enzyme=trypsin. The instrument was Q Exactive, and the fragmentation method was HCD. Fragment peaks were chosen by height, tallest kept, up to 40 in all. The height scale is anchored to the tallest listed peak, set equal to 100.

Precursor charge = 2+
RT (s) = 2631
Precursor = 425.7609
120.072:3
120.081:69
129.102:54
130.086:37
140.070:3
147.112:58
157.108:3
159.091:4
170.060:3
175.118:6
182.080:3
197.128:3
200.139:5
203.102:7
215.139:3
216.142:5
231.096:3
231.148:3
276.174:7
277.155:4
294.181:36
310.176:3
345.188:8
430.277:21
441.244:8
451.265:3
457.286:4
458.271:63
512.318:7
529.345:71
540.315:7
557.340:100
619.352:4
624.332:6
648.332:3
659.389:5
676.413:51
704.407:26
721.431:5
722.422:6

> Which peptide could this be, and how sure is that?
RTSLVFK
Probability correct: 95%
Not ruled out: nothing close

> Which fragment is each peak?
557.340  b5
529.345  a5
120.081  imm F
458.271  b4
147.112  y1
129.102  y1-H2O
676.413  a6
130.086  y1-NH3
294.181  y2
704.407  b6
430.277  a4
345.188  b3
441.244  b4-NH3
540.315  b5-NH3
277.155  y2-NH3

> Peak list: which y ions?
y1 and y2.

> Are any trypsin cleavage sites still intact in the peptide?
Missed cleavage count: 1; located after R1.